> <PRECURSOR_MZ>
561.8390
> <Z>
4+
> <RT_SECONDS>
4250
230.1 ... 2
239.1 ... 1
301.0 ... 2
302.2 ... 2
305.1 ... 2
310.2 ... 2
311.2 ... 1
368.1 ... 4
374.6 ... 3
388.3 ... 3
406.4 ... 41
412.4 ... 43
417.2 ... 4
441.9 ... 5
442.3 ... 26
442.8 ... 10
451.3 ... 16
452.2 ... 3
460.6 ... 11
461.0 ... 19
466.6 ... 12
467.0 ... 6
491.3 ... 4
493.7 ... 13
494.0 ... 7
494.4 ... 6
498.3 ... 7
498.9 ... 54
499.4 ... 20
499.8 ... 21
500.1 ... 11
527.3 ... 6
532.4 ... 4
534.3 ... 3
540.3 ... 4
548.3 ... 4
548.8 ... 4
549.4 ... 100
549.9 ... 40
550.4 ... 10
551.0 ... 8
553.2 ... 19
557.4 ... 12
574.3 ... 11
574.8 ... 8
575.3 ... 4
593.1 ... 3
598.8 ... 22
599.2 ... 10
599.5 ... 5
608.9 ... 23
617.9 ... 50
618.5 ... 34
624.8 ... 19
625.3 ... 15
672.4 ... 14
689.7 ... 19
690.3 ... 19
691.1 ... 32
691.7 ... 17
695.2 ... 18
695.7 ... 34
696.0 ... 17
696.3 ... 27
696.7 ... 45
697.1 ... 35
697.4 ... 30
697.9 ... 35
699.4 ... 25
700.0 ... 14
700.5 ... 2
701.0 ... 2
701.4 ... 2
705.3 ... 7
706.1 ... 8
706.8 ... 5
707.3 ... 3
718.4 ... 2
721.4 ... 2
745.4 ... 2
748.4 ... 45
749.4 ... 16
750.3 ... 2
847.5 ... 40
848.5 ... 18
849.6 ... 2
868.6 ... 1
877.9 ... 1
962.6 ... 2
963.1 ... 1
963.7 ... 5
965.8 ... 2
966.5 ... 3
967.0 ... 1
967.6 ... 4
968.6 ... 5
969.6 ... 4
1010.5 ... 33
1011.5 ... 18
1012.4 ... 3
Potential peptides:
1. [TMTpro]-WGAEVYHTLK[TMTpro]K[TMTpro], very strong
PTMs: a TMTpro tag on the N-terminus, a TMTpro tag on K10 and a TMTpro tag on K11; Matched intensity: 39%; Bonds covered: 9 of 10; Source protein: Enolase (eno, A0A291Q9C5); Location: 181-191; Organism: Streptomyces formicae; Stretches of unproven order: A3-E4
Peaks accounted for:
| m/z | ion |
|---|---|
| 412.4 | y5^3+ |
| 442.3 | y2^2+ |
| 451.3 | y1 |
| 452.2 | y1 isotope |
| 491.3 | b1 |
| 498.9 | y3^2+ |
| 548.3 | b2 |
| 549.4 | y4^2+ |
| 557.4 | parent-18^4+ |
| 574.3 | b7^2+ |
| 617.9 | y5^2+ |
| 624.8 | b8^2+ |
| 672.4 | b9-18^2+ |
| 699.4 | y6^2+ |
| 748.4 | b4 |
| 749.4 | b4 isotope |
| 847.5 | b5 |
| 848.5 | b5 isotope |
| 1010.5 | b6 |
| 1011.5 | b6 isotope |

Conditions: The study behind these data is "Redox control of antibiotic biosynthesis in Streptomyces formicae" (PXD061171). The sample analysed here came from Streptomyces formicae. Conditions of this sample: material: whole-cell biomass; medium: SFM agar; time: 5 days growth. The sample was digested using trypsin. Spectra were acquired by CID fragmentation; the instrument was Orbitrap Eclipse. Fragments were measured at unit resolution, so match them within 0.5 m/z.